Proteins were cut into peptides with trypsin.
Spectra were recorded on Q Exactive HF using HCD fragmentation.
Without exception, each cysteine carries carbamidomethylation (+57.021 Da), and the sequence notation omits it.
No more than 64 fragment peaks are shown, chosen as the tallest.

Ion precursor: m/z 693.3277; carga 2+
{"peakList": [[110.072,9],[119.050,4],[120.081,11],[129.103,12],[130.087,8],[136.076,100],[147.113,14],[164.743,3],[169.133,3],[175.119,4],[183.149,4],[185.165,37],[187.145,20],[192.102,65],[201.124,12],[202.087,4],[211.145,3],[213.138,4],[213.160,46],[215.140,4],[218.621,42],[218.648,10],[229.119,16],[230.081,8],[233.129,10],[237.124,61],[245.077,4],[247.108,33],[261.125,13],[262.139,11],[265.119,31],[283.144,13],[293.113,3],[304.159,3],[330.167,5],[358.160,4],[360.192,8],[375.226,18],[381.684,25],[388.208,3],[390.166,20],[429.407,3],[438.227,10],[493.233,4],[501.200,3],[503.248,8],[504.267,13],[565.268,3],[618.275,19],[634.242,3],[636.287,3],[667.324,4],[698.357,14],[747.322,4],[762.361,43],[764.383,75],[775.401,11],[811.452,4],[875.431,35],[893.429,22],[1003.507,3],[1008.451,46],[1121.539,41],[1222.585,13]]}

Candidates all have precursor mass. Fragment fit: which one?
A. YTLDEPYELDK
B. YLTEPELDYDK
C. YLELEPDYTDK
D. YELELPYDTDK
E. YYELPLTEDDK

A, which is YTLDEPYELDK. b and y ions matched in the spectrum: 12 for A, 4 for B, 3 for C, 4 for D and 3 for E.

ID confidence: 99%
Annotated peaks: 147.113 y1 +K; 262.139 y2 +D; 375.226 y3 +L; 504.267 y4 +E; 667.324 y5 +Y; 764.383 y6 +P; 893.429 y7 +E; 1008.451 y8 +D; 1121.539 y9 +L; 1222.585 y10 +T; 265.119 b2 +YT; 493.233 b4 +LD; 129.103 y1-H2O; 130.087 y1-NH3; 247.108 b2-H2O; 360.192 b3-H2O; 237.124 a2; 187.145 int TL-CO; 201.124 int LD-CO; 215.140 int TL; 229.119 int LD; 233.129 int PY-CO; 245.077 int DE; 261.125 int PY; 293.113 int YE; 330.167 int TLD; 358.160 int LDE; 390.166 int EPY; 503.248 int PYEL; 618.275 int PYELD; 136.076 immonium Y